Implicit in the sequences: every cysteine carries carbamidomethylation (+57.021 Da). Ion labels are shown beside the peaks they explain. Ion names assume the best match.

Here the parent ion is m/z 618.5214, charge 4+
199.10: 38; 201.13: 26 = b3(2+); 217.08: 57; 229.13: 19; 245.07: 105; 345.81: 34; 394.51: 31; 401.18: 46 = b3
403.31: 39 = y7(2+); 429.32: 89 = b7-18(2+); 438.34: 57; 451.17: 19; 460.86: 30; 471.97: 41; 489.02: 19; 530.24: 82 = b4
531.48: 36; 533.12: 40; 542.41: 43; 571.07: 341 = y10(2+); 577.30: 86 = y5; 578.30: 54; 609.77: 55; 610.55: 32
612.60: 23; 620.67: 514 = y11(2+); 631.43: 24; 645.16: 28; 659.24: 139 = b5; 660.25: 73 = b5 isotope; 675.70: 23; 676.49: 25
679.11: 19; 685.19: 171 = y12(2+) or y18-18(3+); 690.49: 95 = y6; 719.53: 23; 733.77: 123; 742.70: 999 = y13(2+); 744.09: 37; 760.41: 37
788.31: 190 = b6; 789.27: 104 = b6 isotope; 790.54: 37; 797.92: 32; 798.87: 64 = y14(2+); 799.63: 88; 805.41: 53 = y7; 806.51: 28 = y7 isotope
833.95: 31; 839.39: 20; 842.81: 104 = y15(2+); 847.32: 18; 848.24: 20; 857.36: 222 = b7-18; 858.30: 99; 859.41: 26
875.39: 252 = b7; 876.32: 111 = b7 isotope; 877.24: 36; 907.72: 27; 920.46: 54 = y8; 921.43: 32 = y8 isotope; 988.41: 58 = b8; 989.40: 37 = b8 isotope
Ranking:
1. REDEEESLN[Deamidated]EVGYDDIGGCRK 85%
2. anything else 15%
Modified residues: deamidation on N9
Elemental formula: C99H155N29O43S
Calculated monoisotopic mass: 2470.0554 Da
Mass error: +0.4 ppm
Explained intensity: 73%
Cleavages seen: 12 of 20
Source protein: Transitional endoplasmic reticulum ATPase (Vcp, Q01853)
Species: Mus musculus

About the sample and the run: The biological source of the sample is Mus musculus. The peptides come from proteins digested with trypsin. Instrument used: Orbitrap Eclipse. Fragmentation used: HCD. Low-resolution MS/MS; allow 0.5 m/z on fragment masses.